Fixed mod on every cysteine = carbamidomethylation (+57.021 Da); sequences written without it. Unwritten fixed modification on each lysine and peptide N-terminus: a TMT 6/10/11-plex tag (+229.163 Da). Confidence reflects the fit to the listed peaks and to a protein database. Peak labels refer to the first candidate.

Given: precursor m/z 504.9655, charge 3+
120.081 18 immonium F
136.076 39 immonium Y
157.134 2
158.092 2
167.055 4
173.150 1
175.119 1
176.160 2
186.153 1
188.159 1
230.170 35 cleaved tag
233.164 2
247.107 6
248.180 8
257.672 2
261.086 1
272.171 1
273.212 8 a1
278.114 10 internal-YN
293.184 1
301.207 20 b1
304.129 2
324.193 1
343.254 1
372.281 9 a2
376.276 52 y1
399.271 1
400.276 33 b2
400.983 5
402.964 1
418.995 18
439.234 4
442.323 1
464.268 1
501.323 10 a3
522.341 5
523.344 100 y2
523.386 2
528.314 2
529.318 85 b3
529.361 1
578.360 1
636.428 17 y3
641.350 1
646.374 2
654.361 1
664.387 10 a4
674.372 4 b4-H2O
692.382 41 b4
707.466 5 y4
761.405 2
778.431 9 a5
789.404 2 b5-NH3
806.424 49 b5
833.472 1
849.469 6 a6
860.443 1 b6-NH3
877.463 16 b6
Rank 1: AVEYNALFK - confident, 99%
Modified residues: only the fixed ones; Calculated mass: 1511.8754 Da; Explained intensity: 87%; Cleavages seen: 8 of 8; Protein match: AP-1 complex subunit gamma-1 (AP1G1, O43747); Position in protein: 563-571; Order not shown by the fragments: none

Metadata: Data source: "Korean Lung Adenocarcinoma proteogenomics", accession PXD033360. The sample under study is from Homo sapiens. The protease here was trypsin. Fragment spectra were generated by HCD and measured on Q Exactive.